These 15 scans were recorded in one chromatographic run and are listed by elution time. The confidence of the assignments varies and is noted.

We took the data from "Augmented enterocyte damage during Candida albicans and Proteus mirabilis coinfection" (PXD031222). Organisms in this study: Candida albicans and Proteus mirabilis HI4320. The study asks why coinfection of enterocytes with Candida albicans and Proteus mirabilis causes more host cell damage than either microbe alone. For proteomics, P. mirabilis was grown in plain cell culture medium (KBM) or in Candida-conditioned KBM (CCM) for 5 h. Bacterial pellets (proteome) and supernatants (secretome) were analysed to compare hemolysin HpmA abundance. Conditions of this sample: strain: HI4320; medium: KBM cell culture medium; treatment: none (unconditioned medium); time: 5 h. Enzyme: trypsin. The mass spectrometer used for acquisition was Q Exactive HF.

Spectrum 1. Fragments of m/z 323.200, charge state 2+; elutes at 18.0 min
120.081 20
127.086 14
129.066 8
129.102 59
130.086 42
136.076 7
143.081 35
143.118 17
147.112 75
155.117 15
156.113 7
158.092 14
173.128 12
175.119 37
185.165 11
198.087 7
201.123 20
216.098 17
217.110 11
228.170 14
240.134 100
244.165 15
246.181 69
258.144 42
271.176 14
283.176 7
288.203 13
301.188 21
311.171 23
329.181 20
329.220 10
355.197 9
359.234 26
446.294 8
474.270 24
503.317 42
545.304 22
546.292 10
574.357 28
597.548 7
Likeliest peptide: AAGSLVK - 0.99
Peak assignments: int(GSL-H2O) at 240.134 | y1 at 147.112 | y2 at 246.181 | y1-H2O at 129.102 | y5 at 503.317 | y1-NH3 at 130.086 | int(GSL) at 258.144 | b2 at 143.081 | y6 at 574.357 | int(AGSL) at 329.181 | int(AGS) at 216.098 | y2-H2O at 228.170 | y4 at 446.294 | int(AGS-H2O) at 198.087

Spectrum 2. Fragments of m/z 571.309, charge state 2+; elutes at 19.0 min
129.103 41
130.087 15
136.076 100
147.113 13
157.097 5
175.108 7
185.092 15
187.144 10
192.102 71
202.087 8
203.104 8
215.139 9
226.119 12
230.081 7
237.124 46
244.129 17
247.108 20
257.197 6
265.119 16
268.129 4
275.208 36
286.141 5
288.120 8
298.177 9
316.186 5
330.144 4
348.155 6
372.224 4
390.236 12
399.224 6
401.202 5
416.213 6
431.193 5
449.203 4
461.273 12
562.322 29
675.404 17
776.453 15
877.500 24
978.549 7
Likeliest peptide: YTTTITADKK - 0.99
Peak assignments: immonium Y at 136.076 | a2 at 237.124 | y1-H2O at 129.103 | y2 at 275.208 | y5 at 562.322 | y8 at 877.500 | b2-H2O at 247.108 | y6 at 675.404 | int(DK) at 244.129 | b2 at 265.119 | y7 at 776.453 | int(TT-H2O) at 185.092 | y1-NH3 at 130.087 | y1 at 147.113 | y4 at 461.273 | y3 at 390.236 | int(TI-CO) at 187.144 | int(TI) at 215.139 | int(TTI-H2O) at 298.177 | int(TT) at 203.104 | int(TAD) at 288.120 | y9 at 978.549 | int(TT-CO) at 175.108 | int(TADK) at 416.213 | y2-H2O at 257.197 | b3-H2O at 348.155 | int(ITAD) at 401.202 | int(TTI) at 316.186 | b4-H2O at 449.203 | y3-H2O at 372.224

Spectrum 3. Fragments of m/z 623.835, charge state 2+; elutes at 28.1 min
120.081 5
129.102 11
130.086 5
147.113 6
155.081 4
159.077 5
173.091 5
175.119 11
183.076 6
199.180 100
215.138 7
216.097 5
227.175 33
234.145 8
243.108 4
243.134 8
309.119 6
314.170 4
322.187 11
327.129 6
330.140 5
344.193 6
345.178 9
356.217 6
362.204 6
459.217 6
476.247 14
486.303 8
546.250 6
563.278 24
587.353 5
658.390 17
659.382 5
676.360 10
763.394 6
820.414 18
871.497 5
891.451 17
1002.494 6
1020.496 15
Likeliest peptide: LIEAGSLSNQSK - 0.99
Peak assignments: a2 at 199.180 | b2 at 227.175 | y5 at 563.278 | y8 at 820.414 | y9 at 891.451 | y10 at 1020.496 | y4 at 476.247 | y1-H2O at 129.102 | y6 at 676.360 | y3-NH3 at 345.178 | y2 at 234.145 | int(IE) at 243.134 | int(IE-CO) at 215.138 | y4-NH3 at 459.217 | y3 at 362.204 | y5-NH3 at 546.250 | y7 at 763.394 | y1 at 147.113 | b3 at 356.217 | y3-H2O at 344.193 | int(SNQ) at 330.140 | int(QS) at 216.097 | y1-NH3 at 130.086 | int(NQ) at 243.108 | int(IEA) at 314.170

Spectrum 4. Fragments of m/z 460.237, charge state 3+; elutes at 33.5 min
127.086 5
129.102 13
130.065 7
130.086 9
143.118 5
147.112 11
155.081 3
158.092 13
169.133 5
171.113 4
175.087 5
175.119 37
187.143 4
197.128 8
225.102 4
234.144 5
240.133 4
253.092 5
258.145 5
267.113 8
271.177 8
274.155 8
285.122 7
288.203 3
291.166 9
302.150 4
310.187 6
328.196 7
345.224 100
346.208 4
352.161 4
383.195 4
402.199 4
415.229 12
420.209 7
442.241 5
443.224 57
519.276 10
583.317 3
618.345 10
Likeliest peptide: NNELPEVHDAIK - 0.60
Peak assignments: y1-H2O at 129.102 | y1 at 147.112 | y1-NH3 at 130.086 | y5 at 583.317

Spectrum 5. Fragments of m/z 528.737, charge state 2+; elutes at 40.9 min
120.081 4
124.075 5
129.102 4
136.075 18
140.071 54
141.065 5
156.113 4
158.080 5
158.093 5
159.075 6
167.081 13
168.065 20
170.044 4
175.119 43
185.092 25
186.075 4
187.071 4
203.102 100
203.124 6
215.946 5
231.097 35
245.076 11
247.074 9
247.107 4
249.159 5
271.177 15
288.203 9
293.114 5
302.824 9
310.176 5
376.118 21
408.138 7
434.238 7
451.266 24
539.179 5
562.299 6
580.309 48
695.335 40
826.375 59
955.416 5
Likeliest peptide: TEMDEYIR - 0.99
Peak assignments: a2 at 203.102 | y6 at 826.375 | y4 at 580.309 | y1 at 175.119 | y5 at 695.335 | b2 at 231.097 | y3 at 451.266 | int(EMD) at 376.118 | immonium Y at 136.075 | y2-NH3 at 271.177 | int(DE) at 245.076 | int(MD) at 247.074 | y2 at 288.203 | y3-NH3 at 434.238 | int(DEY) at 408.138 | y4-H2O at 562.299 | y7 at 955.416 | y1-NH3 at 158.093 | int(EY) at 293.114 | int(MDEY) at 539.179

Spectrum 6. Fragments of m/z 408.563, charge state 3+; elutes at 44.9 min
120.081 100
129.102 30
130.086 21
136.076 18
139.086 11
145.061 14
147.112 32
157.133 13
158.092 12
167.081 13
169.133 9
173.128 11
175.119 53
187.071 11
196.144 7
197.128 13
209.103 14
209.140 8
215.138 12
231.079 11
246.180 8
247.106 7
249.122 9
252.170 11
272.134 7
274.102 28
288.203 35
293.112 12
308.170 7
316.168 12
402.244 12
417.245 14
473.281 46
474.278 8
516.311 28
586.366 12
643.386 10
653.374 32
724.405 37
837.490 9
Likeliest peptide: LSGEIAHVELR - 0.99
Peak assignments: y1 at 175.119 | y6 at 724.405 | y2 at 288.203 | y5 at 653.374 | y4 at 516.311 | int(SGE) at 274.102 | y3 at 417.245 | y1-NH3 at 158.092 | a2 at 173.128 | y7 at 837.490 | int(AHV) at 308.170

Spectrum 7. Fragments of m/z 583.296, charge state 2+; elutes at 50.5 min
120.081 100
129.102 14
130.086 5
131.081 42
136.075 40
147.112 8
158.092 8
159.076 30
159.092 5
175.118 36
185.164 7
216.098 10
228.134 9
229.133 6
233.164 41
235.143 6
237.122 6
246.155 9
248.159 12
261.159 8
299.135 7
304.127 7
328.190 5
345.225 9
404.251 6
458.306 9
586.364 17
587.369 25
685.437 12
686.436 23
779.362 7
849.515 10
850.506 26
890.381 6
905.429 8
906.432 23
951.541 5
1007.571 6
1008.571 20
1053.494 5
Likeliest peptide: LFGSEELSQR - 0.60
Peak assignments: immonium F at 120.081 | a2 at 233.164 | y1 at 175.118 | y8 at 905.429 | y1-NH3 at 158.092 | b2 at 261.159
Further peaks fit a co-eluting peptide: SAGTYVQIVAR (2+), giving b2 at 159.076 | b3 at 216.098 | y2 at 246.155 | y3 at 345.225 | y4 at 458.306 | y5 at 586.364 | y6 at 685.437

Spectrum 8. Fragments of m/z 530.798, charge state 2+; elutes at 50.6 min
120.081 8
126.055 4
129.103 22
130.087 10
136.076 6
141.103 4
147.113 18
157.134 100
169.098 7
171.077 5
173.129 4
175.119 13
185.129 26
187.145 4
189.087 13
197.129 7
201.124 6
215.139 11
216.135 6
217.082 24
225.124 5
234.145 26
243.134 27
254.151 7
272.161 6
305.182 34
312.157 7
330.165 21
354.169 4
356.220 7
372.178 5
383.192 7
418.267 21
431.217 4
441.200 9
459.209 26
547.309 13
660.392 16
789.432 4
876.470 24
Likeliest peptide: ALSELEIASK - 0.99
Peak assignments: a2 at 157.134 | y3 at 305.182 | int(EL) at 243.134 | y2 at 234.145 | int(SELE) at 459.209 | b2 at 185.129 | int(SE) at 217.082 | y8 at 876.470 | y1-H2O at 129.103 | int(LSE) at 330.165 | y4 at 418.267 | y1 at 147.113 | y6 at 660.392 | int(SE-CO) at 189.087 | y5 at 547.309 | int(EL-CO) at 215.139 | y1-NH3 at 130.087 | int(LSE-H2O) at 312.157 | b4-H2O at 383.192 | int(LEI) at 356.220 | b3-H2O at 254.151 | y2-H2O at 216.135 | b3 at 272.161 | int(LS) at 201.124 | int(ELE) at 372.178 | int(EL-H2O) at 225.124 | y7 at 789.432 | int(LS-CO) at 173.129 | int(ELE-H2O) at 354.169

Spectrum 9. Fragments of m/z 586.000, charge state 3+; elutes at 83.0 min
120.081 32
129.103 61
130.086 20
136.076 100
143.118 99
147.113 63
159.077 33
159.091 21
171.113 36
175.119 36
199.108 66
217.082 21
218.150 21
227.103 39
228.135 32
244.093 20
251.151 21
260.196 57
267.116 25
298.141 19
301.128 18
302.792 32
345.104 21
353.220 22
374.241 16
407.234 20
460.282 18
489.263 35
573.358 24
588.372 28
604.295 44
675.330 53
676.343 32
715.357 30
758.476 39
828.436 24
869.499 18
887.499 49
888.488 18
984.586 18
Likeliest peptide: TPALSTGEQLGLTNILK - 0.90
Peak assignments: b2 at 199.108 | y1 at 147.113 | y1-H2O at 129.103 | y2 at 260.196 | y7 at 758.476 | a2 at 171.113 | y5 at 588.372 | y1-NH3 at 130.086

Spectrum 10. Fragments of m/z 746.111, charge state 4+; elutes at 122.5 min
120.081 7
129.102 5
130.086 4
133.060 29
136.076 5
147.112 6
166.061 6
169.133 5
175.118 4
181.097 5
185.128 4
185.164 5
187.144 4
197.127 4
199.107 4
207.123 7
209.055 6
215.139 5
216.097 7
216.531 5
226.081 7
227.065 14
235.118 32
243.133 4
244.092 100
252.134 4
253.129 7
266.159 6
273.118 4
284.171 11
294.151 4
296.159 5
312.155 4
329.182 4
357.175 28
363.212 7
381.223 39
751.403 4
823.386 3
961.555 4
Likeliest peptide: DQIVPPTINLDNQDEHC[Carbamidomethyl]HLDFVPHK - 0.90
Peak assignments: b2 at 244.092 | y3 at 381.223 | int(PH) at 235.118 | b3 at 357.175 | b2-NH3 at 227.065 | y2 at 284.171 | y3-H2O at 363.212 | b2-H2O at 226.081 | int(PH-CO) at 207.123 | immonium F at 120.081 | a2 at 216.097 | y2-H2O at 266.159 | y1 at 147.112 | int(PPT) at 296.159 | y1-H2O at 129.102 | int(VP-CO) at 169.133 | int(PT-H2O) at 181.097 | int(TI) at 215.139 | int(PT) at 199.107 | y1-NH3 at 130.086 | int(TI-CO) at 187.144 | b7 at 751.403 | a3 at 329.182 | int(VP) at 197.127

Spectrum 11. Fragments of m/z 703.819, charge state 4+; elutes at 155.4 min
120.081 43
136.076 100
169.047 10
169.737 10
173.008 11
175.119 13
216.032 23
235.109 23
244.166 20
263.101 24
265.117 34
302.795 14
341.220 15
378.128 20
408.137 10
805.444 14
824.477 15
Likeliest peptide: YEDFDVPEEYREDWDKFNLFR - 0.60
Peak assignments: immonium Y at 136.076 | immonium F at 120.081 | a2 at 265.117 | int(DF) at 263.101 | int(DF-CO) at 235.109 | int(DFD) at 378.128 | y6 at 824.477 | y1 at 175.119 | b3 at 408.137

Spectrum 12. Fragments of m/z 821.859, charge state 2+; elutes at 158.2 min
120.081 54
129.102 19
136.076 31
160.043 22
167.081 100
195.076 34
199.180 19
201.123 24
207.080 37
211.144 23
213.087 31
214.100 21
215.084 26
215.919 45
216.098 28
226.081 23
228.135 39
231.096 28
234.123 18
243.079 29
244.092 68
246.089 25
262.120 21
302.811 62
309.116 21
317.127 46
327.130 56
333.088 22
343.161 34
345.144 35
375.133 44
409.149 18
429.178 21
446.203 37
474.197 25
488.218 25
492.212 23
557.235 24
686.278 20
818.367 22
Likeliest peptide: ETNFTELMNEVQMG - 0.90
Peak assignments: b3-H2O at 327.130 | immonium F at 120.081 | y3-H2O at 317.127 | int(MNE) at 375.133 | y2 at 207.080 | b3 at 345.144 | int(NEV) at 343.161 | b2-H2O at 213.087 | b2 at 231.096 | b4-H2O at 474.197 | int(ELMN) at 488.218 | b4 at 492.212 | b7-NH3 at 818.367

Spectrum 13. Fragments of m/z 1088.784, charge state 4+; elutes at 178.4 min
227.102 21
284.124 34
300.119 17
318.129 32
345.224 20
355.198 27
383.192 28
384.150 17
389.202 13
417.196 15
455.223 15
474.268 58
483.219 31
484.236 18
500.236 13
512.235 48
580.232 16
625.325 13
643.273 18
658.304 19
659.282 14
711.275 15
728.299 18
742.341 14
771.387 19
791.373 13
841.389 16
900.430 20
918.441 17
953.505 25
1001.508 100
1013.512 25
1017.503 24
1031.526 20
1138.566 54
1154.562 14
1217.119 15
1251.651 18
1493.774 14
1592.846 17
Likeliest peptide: TTDVTGTIELPEGVEMVM[Oxidation]PGDNVNMIVELIHPIAMDEGLR - 0.45; alternatively TTDVTGTIELPEGVEM[Oxidation]VMPGDNVNMIVELIHPIAMDEGLR - 0.40
Same sequence; the site is what is uncertain.
Peak assignments for the first candidate: y9 at 1001.508 | y4 at 474.268 | y10 at 1138.566 | int(PEGVE) at 512.235 | int(PEG) at 284.124 | b3 at 318.129 | int(PGDNV) at 483.219 | int(PEGV) at 383.192 | int(PE) at 227.102 | y3 at 345.224 | b10 at 1031.526 | b9-H2O at 900.430 | b8-H2O at 771.387 | b7-H2O at 658.304 | int(PEGVEM) at 643.273 | y11 at 1251.651 | y14 at 1592.846 | int(PGDN) at 384.150 | b9 at 918.441 | b3-H2O at 300.119 | y22++ at 1217.119 | b4 at 417.196 | y13 at 1493.774 | y7 at 791.373 | b5-H2O at 500.236 | a4 at 389.202

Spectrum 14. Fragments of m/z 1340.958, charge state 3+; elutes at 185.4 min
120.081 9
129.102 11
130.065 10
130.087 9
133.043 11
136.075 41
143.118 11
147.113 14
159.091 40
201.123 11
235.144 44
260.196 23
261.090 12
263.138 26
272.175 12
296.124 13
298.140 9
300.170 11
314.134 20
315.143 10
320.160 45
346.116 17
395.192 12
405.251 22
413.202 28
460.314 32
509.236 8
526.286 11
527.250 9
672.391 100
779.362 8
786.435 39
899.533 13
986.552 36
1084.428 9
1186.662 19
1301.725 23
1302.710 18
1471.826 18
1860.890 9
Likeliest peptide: YVGIC[Carbamidomethyl]GQGPSDHEDFAQWLMEEGIDSLSLNPDTVIK - 0.90
Peak assignments: y6 at 672.391 | b3 at 320.160 | a2 at 235.144 | immonium Y at 136.075 | immonium W at 159.091 | y7 at 786.435 | y9 at 986.552 | y4 at 460.314 | int(PDTV) at 413.202 | b2 at 263.138 | y2 at 260.196 | int(PDT) at 314.134 | y11 at 1186.662 | int(C[Carbamidomethyl]GQ) at 346.116 | y1 at 147.113 | int(PDT-H2O) at 296.124 | int(ME) at 261.090 | int(WL-CO) at 272.175 | immonium C(cam) at 133.043 | int(WL) at 300.170 | int(PDTVI) at 526.286 | int(SL) at 201.123 | y1-H2O at 129.102 | int(QW) at 315.143 | immonium F at 120.081 | y1-NH3 at 130.087

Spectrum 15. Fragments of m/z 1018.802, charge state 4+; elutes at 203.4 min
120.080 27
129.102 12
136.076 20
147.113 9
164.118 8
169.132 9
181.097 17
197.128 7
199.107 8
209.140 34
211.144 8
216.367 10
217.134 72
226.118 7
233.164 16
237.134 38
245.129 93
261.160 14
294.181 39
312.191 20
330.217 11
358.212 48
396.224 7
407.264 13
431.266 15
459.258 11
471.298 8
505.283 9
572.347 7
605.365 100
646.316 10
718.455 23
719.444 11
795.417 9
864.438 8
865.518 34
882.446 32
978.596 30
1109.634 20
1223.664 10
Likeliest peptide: HVPLGQYSPPFSFYFNADKALIPFILMIFIPTLFK - 0.90
Peak assignments: y5 at 605.365 | int(PF) at 245.129 | int(PF-CO) at 217.134 | int(IPF) at 358.212 | y2 at 294.181 | b2 at 237.134 | a2 at 209.140 | y7 at 865.518 | b8 at 882.446 | y8 at 978.596 | immonium F at 120.080 | y6 at 718.455 | y9 at 1109.634 | immonium Y at 136.076 | int(IPT) at 312.191 | int(PT-H2O) at 181.097 | int(FI-CO) at 233.164 | int(FI) at 261.160 | y3 at 407.264 | y1-H2O at 129.102 | int(FIPT) at 459.258 | int(PLGQYS) at 646.316 | y1 at 147.113 | int(FILM) at 505.283 | int(VP-CO) at 169.132 | b7 at 795.417 | int(PL) at 211.144 | int(LIPF) at 471.298 | b8-H2O at 864.438 | int(PT) at 199.107 | int(PLGQ) at 396.224 | int(VP) at 197.128